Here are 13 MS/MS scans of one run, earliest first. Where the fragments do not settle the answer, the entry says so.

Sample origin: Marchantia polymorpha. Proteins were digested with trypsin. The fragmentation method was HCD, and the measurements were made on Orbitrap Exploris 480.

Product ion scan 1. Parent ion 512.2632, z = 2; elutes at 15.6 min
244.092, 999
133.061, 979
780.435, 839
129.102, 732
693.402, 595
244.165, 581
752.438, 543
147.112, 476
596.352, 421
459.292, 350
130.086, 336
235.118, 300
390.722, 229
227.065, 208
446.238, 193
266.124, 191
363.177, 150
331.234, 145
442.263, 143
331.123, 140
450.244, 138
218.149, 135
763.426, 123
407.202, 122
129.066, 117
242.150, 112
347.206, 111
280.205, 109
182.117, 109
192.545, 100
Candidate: DQSPHQLAK
Assignment confidence: very high
Peak annotations:
  129.102 y1-H2O
  130.086 y1-NH3
  147.112 y1
  218.149 y2
  227.065 b2-NH3
  235.118 internal PH
  242.150 internal QL
  244.092 b2
  266.124 internal HQ
  331.123 b3
  331.234 y3
  347.206 y6 2+
  363.177 internal PHQ
  390.722 y7 2+
  442.263 y4-NH3
  446.238 y8-NH3 2+
  450.244 internal HQLA
  459.292 y4
  596.352 y5
  693.402 y6
  780.435 y7

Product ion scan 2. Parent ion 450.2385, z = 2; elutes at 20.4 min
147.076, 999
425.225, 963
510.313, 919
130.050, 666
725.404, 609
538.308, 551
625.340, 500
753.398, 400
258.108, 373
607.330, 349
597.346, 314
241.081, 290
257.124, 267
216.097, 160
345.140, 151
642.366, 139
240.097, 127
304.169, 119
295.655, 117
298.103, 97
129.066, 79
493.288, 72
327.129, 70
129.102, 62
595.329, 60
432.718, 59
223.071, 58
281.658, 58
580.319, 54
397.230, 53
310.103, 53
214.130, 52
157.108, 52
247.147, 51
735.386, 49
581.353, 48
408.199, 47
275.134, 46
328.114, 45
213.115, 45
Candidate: RGPNISQQ
Assignment confidence: very high
Peak annotations:
  129.066 y1-H2O
  130.050 y1-NH3
  147.076 y1
  213.115 b4 2+
  214.130 b2
  216.097 internal SQ
  257.124 y2-H2O
  258.108 y2-NH3
  275.134 y2
  304.169 b6-H2O 2+
  345.140 y3-NH3
  397.230 a4
  408.199 b4-NH3
  425.225 b4
  510.313 a5
  538.308 b5
  597.346 a6
  607.330 b6-H2O
  625.340 b6
  725.404 a7
  735.386 b7-H2O
  753.398 b7

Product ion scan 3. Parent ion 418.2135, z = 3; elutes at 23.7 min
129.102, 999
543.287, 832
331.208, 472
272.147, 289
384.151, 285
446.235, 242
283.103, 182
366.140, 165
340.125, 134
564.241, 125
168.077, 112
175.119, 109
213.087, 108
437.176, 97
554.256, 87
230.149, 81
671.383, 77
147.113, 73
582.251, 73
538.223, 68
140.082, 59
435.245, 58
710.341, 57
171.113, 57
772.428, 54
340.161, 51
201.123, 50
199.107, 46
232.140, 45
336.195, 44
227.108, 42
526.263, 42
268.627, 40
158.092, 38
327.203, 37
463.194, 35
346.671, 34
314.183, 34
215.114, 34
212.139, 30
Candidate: QGDT[Dehydrated]PTKPDVGR
Assignment confidence: low
Also possible: QGD[Dehydrated]TPTKPDVGR (low)
Peak annotations (best match):
  158.092 a2
  168.077 b2-H2O
  171.113 internal PT-CO
  175.119 y1
  199.107 internal PT
  212.139 internal TK-H2O
  213.087 internal PD
  215.114 y2-NH3
  230.149 internal TK
  232.140 y2
  272.147 y5 2+
  283.103 b3-H2O
  314.183 y3-NH3
  327.203 internal PTK
  331.208 y3
  336.195 y6 2+
  346.671 b7-H2O 2+
  366.140 b4-H2O
  384.151 b4
  435.245 y8 2+
  446.235 y4
  463.194 b5-H2O
  526.263 y5-NH3
  543.287 y5
  554.256 a6
  564.241 b6-H2O
  582.251 b6
  671.383 y6
  710.341 b7
  772.428 y7

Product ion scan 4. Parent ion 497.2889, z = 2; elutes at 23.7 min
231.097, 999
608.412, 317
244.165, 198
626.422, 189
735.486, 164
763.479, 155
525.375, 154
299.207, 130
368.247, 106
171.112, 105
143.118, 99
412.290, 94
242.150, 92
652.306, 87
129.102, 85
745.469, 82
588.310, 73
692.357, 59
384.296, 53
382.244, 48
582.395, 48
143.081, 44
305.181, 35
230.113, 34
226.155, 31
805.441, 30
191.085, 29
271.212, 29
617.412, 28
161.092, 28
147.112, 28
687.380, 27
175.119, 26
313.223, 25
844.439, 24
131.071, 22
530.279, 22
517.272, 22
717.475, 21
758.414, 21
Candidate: KIASILHPD
Assignment confidence: very low
Peak annotations:
  231.097 y2
  313.223 b3
  382.244 b7 2+
  608.412 b6-H2O
  626.422 b6
  735.486 a7
  745.469 b7-H2O
  763.479 b7

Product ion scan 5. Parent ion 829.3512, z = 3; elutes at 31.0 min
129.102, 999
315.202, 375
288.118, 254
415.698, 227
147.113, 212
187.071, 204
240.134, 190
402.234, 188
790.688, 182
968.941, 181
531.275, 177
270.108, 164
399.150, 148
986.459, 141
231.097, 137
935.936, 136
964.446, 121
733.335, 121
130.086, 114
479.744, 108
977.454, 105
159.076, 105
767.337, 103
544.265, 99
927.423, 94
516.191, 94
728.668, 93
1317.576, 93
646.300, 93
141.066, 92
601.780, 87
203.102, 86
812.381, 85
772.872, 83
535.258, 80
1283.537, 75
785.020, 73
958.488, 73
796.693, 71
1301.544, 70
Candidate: ADTETS[Phospho]QEKVDDEKPSDESPAK
Assignment confidence: high
Peak annotations:
  129.102 y1-H2O
  130.086 y1-NH3
  147.113 y1
  159.076 a2
  187.071 b2
  203.102 internal TE-CO
  231.097 internal TE
  270.108 b3-H2O
  288.118 b3
  315.202 y3
  399.150 b4-H2O
  402.234 y4
  415.698 y8 2+
  479.744 y9 2+
  516.191 internal PSDES
  531.275 y5
  535.258 y10-H2O 2+
  544.265 y10 2+
  601.780 y11 2+
  646.300 y6
  733.335 y7
  772.872 y14 2+
  796.693 precursor-H3PO4 3+
  812.381 y8-H2O
  935.936 y17-H3PO4 2+
  958.488 y9
  986.459 y18-H3PO4 2+
  1301.544 b12-H3PO4
  1317.576 y12

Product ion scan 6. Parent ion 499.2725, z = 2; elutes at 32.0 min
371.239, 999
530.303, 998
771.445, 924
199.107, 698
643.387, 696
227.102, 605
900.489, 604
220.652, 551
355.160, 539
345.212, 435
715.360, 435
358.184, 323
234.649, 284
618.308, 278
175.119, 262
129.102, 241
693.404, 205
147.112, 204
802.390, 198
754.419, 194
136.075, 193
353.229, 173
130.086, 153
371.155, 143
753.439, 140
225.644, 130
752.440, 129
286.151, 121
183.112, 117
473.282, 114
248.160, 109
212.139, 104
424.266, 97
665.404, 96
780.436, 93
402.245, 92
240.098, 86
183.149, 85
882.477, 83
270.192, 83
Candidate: PEQIGAVQR
Assignment confidence: very high
Peak annotations:
  175.119 y1
  199.107 a2
  227.102 b2
  286.151 y2-NH3
  355.160 b3
  402.245 y3
  473.282 y4
  530.303 y5
  643.387 y6
  754.419 y7-NH3
  771.445 y7
  882.477 y8-H2O
  900.489 y8

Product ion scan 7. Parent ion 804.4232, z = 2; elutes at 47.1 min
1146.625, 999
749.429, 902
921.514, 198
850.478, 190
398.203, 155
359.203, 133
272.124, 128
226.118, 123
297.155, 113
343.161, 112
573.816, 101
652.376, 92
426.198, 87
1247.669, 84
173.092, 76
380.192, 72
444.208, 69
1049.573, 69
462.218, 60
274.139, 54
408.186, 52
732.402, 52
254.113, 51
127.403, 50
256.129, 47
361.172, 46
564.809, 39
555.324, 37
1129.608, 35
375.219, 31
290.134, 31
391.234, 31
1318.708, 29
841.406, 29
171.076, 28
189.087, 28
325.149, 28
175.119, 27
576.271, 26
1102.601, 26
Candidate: STTATPQATPPPVPSR
Assignment confidence: very high
Peak annotations:
  171.076 b2-H2O
  173.092 internal TA
  175.119 y1
  189.087 b2
  226.118 internal PQ
  256.129 internal TTA-H2O
  272.124 b3-H2O
  274.139 internal TTA
  290.134 b3
  297.155 internal PQA
  343.161 b4-H2O
  359.203 y3
  361.172 b4
  391.234 internal PPPV
  398.203 internal ATPQ
  444.208 b5-H2O
  462.218 b5
  555.324 y5
  564.809 y11-H2O 2+
  573.816 y11 2+
  652.376 y6
  732.402 y7-NH3
  749.429 y7
  841.406 b9-H2O
  850.478 y8
  921.514 y9
  1049.573 y10
  1129.608 y11-NH3
  1146.625 y11
  1247.669 y12
  1318.708 y13

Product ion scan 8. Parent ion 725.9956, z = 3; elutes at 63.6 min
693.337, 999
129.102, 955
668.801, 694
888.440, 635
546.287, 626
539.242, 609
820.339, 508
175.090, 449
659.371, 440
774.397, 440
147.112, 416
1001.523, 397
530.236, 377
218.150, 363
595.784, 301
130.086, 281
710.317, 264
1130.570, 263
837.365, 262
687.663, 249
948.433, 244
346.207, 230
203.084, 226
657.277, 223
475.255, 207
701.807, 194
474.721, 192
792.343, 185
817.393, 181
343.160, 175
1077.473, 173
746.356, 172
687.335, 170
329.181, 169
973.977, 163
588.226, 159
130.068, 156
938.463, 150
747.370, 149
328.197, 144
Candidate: MAGDRGS[Phospho]YKELNDIAEQAK
Assignment confidence: high
Peak annotations:
  129.102 y1-H2O
  130.086 y1-NH3
  147.112 y1
  175.090 a2
  203.084 b2
  218.150 y2
  328.197 y3-H2O
  329.181 y3-NH3
  343.160 internal LND
  346.207 y3
  474.721 b9-H3PO4 2+
  475.255 y4
  539.242 b10-H3PO4 2+
  546.287 y5
  588.226 b10 2+
  595.784 b11-H3PO4 2+
  657.277 b7-H3PO4
  659.371 y6
  693.337 precursor-H3PO4 3+
  710.317 b13-H3PO4 2+
  774.397 y7
  820.339 b8-H3PO4
  888.440 y8
  938.463 y17-H3PO4 2+
  948.433 b9-H3PO4
  973.977 y18-H3PO4 2+
  1001.523 y9
  1077.473 b10-H3PO4
  1130.570 y10

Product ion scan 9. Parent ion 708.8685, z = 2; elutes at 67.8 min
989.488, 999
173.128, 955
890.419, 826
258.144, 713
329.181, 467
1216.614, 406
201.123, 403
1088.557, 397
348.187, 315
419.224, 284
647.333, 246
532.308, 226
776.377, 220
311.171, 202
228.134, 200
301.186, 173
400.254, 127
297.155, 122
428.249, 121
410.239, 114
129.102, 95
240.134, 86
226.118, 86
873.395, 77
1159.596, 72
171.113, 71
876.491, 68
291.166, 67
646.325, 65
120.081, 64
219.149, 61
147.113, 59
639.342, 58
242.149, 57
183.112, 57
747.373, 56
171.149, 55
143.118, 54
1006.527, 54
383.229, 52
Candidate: SLGAVVNEDLAGGSK
Assignment confidence: very high
Peak annotations:
  129.102 y1-H2O
  143.118 internal LG-CO
  147.113 y1
  171.113 internal LG
  173.128 a2
  183.112 b2-H2O
  201.123 b2
  228.134 internal GAV
  240.134 b3-H2O
  242.149 internal LGA
  258.144 b3
  291.166 y3
  301.186 a4
  311.171 b4-H2O
  329.181 b4
  348.187 y4
  400.254 a5
  410.239 b5-H2O
  419.224 y5
  428.249 b5
  532.308 y6
  647.333 y7
  776.377 y8
  873.395 y9-NH3
  890.419 y9
  989.488 y10
  1088.557 y11
  1159.596 y12
  1216.614 y13

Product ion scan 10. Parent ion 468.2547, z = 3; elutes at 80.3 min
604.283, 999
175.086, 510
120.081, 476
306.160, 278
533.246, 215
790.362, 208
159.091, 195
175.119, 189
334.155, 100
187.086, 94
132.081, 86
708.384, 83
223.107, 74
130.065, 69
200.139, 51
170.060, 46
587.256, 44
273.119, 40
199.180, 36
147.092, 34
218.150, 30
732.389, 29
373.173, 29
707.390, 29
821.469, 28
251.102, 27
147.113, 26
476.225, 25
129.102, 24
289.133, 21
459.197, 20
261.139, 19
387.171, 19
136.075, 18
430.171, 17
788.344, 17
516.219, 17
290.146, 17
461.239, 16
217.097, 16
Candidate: SYLPPLSQDALAK
Assignment confidence: moderate
Peak annotations:
  129.102 y1-H2O
  136.075 immonium Y
  147.113 y1
  200.139 y2-H2O
  218.150 y2
  223.107 a2
  251.102 b2
  461.239 b4
  732.389 y7

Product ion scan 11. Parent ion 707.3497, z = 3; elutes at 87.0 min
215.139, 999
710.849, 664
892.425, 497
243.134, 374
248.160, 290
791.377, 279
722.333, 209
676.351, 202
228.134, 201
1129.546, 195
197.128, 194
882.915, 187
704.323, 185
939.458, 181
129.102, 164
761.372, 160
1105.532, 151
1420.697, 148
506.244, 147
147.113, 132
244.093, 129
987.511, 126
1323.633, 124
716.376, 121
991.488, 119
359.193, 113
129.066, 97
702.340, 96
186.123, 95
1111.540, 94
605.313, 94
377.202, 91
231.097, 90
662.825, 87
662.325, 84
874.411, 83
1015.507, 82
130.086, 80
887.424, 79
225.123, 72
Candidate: unknown

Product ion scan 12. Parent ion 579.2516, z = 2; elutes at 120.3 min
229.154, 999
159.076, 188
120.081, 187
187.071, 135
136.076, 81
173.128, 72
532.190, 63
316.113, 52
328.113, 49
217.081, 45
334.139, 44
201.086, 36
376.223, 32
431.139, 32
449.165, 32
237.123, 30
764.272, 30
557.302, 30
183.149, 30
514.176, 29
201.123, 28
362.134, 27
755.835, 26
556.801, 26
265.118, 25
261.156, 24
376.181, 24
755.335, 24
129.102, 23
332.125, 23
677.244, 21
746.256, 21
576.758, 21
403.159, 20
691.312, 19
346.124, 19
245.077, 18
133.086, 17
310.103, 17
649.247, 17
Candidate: DAEDTYSFPL
Assignment confidence: very high
Peak annotations:
  120.081 immonium F
  136.076 immonium Y
  159.076 a2
  187.071 b2
  201.086 internal AE
  217.081 internal DT
  229.154 y2
  237.123 internal TY-CO
  245.077 internal ED
  265.118 internal TY
  316.113 b3
  328.113 internal EDT-H2O
  346.124 internal EDT
  376.223 y3
  431.139 b4
  514.176 b5-H2O
  532.190 b5
  677.244 b6-H2O
  764.272 b7-H2O

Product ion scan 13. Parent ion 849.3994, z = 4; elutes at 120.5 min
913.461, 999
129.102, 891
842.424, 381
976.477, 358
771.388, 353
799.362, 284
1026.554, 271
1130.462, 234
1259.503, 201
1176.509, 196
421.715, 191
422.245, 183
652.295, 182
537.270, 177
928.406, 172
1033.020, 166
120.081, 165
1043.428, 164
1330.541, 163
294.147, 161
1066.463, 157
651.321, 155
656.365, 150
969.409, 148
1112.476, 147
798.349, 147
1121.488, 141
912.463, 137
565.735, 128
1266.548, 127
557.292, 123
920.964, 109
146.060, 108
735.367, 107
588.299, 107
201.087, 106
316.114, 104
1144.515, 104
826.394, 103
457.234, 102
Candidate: KIEDAVDAAIQW[Trp->Kynurenin]LDHNQLAESDEFDDKM[Oxidation]K
Assignment confidence: high
Peak annotations:
  120.081 immonium F
  129.102 y1-H2O
  201.087 internal AE
  294.147 y2
  316.114 internal EDA
  421.715 b8 2+
  422.245 y3
  457.234 b9 2+
  537.270 y4
  557.292 b5
  565.735 y9 2+
  588.299 y5-CH4SO
  651.321 b17 3+
  652.295 y5
  656.365 b6
  735.367 y6-CH4SO
  771.388 b7
  799.362 y6
  842.424 b8
  913.461 b9
  928.406 y7
  969.409 y16 2+
  976.477 b17 2+
  1026.554 b10
  1033.020 b18 2+
  1043.428 y8
  1066.463 y9-CH4SO
  1130.462 y9
  1176.509 y19-NH3 2+
  1259.503 y10
  1266.548 y11-CH4SO
  1330.541 y11